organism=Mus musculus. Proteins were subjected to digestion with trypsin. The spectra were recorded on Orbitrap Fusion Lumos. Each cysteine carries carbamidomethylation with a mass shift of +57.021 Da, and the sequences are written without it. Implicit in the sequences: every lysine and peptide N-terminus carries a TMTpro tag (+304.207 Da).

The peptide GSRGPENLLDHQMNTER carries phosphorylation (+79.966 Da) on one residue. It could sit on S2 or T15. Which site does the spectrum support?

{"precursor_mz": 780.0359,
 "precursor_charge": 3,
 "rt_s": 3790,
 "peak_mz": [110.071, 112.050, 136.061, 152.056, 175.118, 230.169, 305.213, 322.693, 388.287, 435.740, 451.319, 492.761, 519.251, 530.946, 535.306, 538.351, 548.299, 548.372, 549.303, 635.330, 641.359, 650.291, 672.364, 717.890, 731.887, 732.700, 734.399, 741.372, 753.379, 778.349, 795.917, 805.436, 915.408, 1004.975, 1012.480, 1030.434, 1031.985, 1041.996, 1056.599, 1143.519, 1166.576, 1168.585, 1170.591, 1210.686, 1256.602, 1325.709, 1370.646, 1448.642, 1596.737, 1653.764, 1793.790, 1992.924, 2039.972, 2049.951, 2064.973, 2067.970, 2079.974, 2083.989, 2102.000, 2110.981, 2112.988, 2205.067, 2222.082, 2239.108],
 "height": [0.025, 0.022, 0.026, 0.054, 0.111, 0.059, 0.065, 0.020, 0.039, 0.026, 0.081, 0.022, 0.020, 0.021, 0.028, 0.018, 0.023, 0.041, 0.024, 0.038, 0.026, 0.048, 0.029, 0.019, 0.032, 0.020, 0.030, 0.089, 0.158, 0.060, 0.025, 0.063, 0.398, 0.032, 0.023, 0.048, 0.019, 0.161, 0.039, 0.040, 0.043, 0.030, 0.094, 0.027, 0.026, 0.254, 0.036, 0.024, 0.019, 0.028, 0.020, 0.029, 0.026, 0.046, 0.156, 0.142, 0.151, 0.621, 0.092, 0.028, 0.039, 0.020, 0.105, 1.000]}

Modification site S2, peptide GS(ph)RGPENLLDHQMNTER. Modification at S2 explains y6 at 778.349, y7 at 915.408 and y8 at 1030.434; modification at T15 does not.

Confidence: firm
Ions assigned:
110.071  immonium H
175.118  y1
305.213  whole tag
322.693  b4-H3PO4²⁺
435.740  b6-H3PO4²⁺
492.761  b7-H3PO4²⁺
519.251  y4
549.303  b8-H3PO4²⁺
650.291  y5
731.887  b11-H3PO4²⁺
778.349  y6
795.917  b12-H3PO4²⁺
915.408  y7
1030.434  y8
1143.519  y9
1210.686  b9-H3PO4
1256.602  y10
1325.709  b10-H3PO4
1370.646  y11
1596.737  y13
1653.764  y14